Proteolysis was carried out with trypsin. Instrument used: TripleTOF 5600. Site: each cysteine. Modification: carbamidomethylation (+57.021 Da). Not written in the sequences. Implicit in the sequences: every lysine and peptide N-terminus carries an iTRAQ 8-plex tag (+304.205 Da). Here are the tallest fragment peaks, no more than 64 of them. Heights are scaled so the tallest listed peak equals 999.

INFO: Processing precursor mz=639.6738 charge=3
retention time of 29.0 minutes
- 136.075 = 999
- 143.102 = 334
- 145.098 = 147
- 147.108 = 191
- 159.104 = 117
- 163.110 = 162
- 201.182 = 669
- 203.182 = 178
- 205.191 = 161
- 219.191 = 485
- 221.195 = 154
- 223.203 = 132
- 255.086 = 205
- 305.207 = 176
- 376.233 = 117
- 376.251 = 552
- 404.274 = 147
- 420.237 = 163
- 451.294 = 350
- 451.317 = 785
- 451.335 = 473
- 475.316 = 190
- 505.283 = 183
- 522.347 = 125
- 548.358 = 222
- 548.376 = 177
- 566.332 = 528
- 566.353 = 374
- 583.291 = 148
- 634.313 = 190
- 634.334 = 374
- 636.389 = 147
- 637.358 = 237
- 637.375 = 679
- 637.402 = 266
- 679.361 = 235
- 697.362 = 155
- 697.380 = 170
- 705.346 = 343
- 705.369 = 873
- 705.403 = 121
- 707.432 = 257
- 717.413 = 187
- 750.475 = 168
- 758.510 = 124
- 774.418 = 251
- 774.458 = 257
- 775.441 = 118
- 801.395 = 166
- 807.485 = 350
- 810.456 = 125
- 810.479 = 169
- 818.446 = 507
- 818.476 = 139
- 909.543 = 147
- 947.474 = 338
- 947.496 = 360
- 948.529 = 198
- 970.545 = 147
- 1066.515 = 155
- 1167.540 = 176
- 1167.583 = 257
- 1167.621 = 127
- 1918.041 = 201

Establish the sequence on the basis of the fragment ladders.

The neutral mass is 1916.000 Da for the 3+ precursor at m/z 639.6738.

y ladder as read from the C-terminus, with water plus a proton (19.018) as the base:
y1 451.317: +432.299 = K(+304.21)
y2 566.353: +115.036 = D
y3 637.375: +71.022 = A
y4 750.475: +113.100 = L/I
y5 807.485: +57.010 = G
y6 970.545: +163.060 = Y
Last y -> MH+ (whole peptide): 946.46 = a gap, left open

The b-ion series, read from the N-terminus, with a start of 1.007 (one proton):
b1 376.251: +375.244 = A with the terminal +304.21
b2 505.283: +129.032 = E
b3 634.334: +129.051 = E
b4 705.369: +71.035 = A
b5 818.446: +113.077 = L/I
b6 947.496: +129.050 = E
b8 1167.583: +220.087 = maybe G + Y; order not shown

Result: AEEAIEYGLADK, 1916.035 Da (calculated). The ladders do not distinguish L from I.

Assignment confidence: secure
Peak labels:
* 136.075 = Imm-Y
* 376.251 = b1
* 451.317 = y1
* 505.283 = b2
* 566.353 = y2
* 634.334 = b3
* 637.375 = y3
* 705.369 = b4
* 750.475 = y4
* 807.485 = y5
* 818.446 = b5
* 947.496 = b6
* 970.545 = y6
* 1167.583 = b8